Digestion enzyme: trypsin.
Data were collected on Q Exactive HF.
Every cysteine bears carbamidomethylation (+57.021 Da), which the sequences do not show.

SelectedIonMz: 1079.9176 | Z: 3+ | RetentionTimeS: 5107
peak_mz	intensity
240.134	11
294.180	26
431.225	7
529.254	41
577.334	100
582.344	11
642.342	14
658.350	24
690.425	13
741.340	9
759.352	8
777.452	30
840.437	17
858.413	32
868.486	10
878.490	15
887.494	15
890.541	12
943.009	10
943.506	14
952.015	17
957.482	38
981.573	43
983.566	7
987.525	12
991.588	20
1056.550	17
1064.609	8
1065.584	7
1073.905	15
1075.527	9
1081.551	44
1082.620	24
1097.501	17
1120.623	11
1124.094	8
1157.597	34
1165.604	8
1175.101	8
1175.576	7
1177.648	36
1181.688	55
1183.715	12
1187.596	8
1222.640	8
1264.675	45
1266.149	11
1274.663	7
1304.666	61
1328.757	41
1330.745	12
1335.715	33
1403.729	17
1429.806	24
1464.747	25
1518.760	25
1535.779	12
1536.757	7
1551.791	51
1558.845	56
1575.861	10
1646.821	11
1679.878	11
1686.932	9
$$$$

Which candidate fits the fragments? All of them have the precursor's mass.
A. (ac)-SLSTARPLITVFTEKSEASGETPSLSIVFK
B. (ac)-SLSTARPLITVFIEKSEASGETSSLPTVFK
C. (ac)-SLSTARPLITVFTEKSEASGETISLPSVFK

Answer: C

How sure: 99%
Labelled peaks: 294.180 y_2; 577.334 y_5; 690.425 y_6; 777.452 y_7; 890.541 y_8; 991.588 y_9; 1120.623 y_10; 1177.648 y_11; 1264.675 y_12; 1335.715 y_13; 1464.747 y_14; 1551.791 y_15; 1679.878 y_16; 840.437 y_16(2+); 658.350 b_6; 868.486 b_8; 981.573 b_9; 1082.620 b_10; 1181.688 b_11; 1328.757 b_12; 1429.806 b_13; 1558.845 b_14; 1686.932 b_15; 887.494 b_16(2+); 952.015 b_17(2+); 987.525 b_18(2+); 1124.094 b_21(2+); 1274.663 b_24(2+); 1064.609 b_10-H2O; 1065.584 b_10-NH3; 582.344 b_11-H2O(2+); 878.490 b_16-H2O(2+); 943.009 b_17-H2O(2+); 943.506 b_17-NH3(2+); 1165.604 b_22-H2O(2+); 1222.640 b_23-NH3(2+); 1266.149 b_24-NH3(2+); 1073.905 precursor-H2O(3+); 431.225 internal PSVF